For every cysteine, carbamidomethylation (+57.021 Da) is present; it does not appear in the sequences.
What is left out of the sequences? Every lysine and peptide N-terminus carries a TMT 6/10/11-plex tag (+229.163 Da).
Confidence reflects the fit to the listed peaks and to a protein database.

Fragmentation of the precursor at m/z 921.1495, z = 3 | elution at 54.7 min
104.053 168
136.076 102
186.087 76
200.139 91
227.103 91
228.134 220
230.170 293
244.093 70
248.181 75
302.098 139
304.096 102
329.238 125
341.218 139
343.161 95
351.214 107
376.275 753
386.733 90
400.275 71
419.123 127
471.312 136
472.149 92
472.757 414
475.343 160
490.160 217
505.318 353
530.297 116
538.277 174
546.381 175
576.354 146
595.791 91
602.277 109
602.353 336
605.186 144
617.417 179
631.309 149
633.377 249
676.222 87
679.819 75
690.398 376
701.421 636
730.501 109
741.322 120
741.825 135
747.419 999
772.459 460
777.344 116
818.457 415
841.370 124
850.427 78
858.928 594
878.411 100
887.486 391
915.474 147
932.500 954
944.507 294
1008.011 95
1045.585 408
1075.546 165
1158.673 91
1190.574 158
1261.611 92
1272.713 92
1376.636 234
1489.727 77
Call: VAAMVADGMDADLNLINAGGGAEK
Probability: 99%
Mods: only the fixed ones
Formula: C111[13C]8H199N29[15N]2O39S2
Explained intensity: 70%
Bond coverage: 23 of 23
Source protein: Tripartite tricarboxylate transporter substrate binding protein (DQK91_20505, A0A6P1ZAL9)
Residues: 166-189
Taxon: Oceanidesulfovibrio marinus
Cleavage: one end was not made by the enzyme
Order not shown by the fragments: none
Labelled peaks: 104.053 is imm. M | 186.087 is internal-NA | 200.139 is internal-LN-CO | 228.134 is internal-LN | 230.170 is tag ion | 244.093 is internal-ADG | 302.098 is internal-DAD | 304.096 is internal-DGM | 329.238 is b1 | 341.218 is internal-LNL | 343.161 is internal-DLN | 376.275 is y1 | 400.275 is b2 | 419.123 is internal-DGMD | 471.312 is b3 | 505.318 is y2 | 576.354 is y3 | 602.353 is b4 | 633.377 is y4 | 690.398 is y5 | 701.421 is b5 | 747.419 is y6 | 772.459 is b6 | 818.457 is y7 | 887.486 is b7 | 915.474 is precursor-NH3+++ | 932.500 is y8 | 944.507 is b8 | 1045.585 is y9 | 1075.546 is b9 | 1158.673 is y10 | 1190.574 is b10 | 1261.611 is b11 | 1272.713 is y11 | 1376.636 is b12 | 1489.727 is b13

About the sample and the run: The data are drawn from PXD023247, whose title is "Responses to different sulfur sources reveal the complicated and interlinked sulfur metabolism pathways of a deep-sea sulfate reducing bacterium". The origin of the sample is Oceanidesulfovibrio marinus. Sample conditions: run type: fraction series; strain: CS1; material: cells. The peptides result from digestion with trypsin. Fragmentation by HCD; spectra measured on Q Exactive Plus.